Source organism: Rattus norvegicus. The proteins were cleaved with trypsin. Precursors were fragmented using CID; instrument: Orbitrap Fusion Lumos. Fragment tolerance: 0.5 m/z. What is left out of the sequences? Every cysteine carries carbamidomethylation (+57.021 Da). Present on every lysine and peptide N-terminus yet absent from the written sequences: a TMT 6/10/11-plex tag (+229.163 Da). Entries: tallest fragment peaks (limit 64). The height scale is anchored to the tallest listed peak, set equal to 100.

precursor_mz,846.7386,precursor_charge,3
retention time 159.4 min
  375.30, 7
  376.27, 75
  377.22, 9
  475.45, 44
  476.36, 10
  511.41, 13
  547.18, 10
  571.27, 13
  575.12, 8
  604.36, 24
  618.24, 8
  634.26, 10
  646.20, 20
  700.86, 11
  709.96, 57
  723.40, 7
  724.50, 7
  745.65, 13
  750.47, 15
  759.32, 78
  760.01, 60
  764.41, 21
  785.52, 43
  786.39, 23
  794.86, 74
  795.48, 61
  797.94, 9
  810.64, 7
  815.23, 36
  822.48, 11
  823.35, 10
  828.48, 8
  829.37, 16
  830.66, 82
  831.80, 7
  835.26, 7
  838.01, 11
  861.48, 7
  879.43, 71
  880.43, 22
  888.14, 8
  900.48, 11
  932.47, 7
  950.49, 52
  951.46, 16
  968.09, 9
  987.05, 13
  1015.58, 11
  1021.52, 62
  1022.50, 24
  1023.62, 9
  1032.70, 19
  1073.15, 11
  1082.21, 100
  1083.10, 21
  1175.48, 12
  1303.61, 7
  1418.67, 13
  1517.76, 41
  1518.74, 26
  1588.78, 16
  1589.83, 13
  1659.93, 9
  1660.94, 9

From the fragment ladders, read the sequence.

For the precursor at m/z 846.7386 in charge state 3+, the neutral mass is 2537.194 Da.

y series, read from the C-terminus, starting from water plus a proton (19.018):
y1 376.27: +357.25 = K(+229.16)
y2 475.45: +99.18 = V
y3 604.36: +128.91 = E
y4 764.41: +160.05 = C(+57.02)
y5 879.43: +115.02 = D
y6 950.49: +71.06 = A
y7 1021.52: +71.03 = A
Last y ion to MH+: 1516.68 = a gap of unknown composition

b ladder from the N-terminus, baseline proton = 1.007:
b 571.27: +570.26 = a gap of unknown composition
b 785.52: +214.25 = a mass that would fit D + V, or L/I + T
b 900.48: +114.96 = D
b 1015.58: +115.10 = D
b 1175.48: +159.90 = C(+57.02)
b 1303.61: +128.13 = Q
b 1418.67: +115.06 = D
b 1517.76: +99.09 = V
b 1588.78: +71.02 = A

That gives {570.26}{214.25}DDCQDVAADCEVK; these steps do not settle the rest.

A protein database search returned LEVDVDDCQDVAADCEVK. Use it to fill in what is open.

- (+229.16)-LEV: calculated 570.358, observed 570.26
- DV: calculated 214.095, observed 214.25
Its calculated mass is 2537.203 Da, and the precursor gives 2537.194.

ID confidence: 99%
Peaks accounted for:
ion	m/z
y1	376.27
y1 13C	377.22
y2	475.45
y2 13C	476.36
y7²⁺	511.41
b3	571.27
y3	604.36
y9²⁺	618.24
b10-H2O²⁺	700.86
b10²⁺	709.96
b11-H2O²⁺	750.47
b11²⁺	759.32
y4	764.41
b5	785.52
b5 13C	786.39
b12²⁺	794.86
b13²⁺	830.66
y5-H2O	861.48
y5	879.43
y5 13C	880.43
b14²⁺	888.14
b6	900.48
y6-H2O	932.47
y6	950.49
y6 13C	951.46
b15²⁺	968.09
b7	1015.58
y7	1021.52
y7 13C	1022.50
b16²⁺	1032.70
b17-H2O²⁺	1073.15
b17²⁺	1082.21
b8	1175.48
b9	1303.61
b10	1418.67
b11	1517.76
b11 13C	1518.74
b12	1588.78
b12 13C	1589.83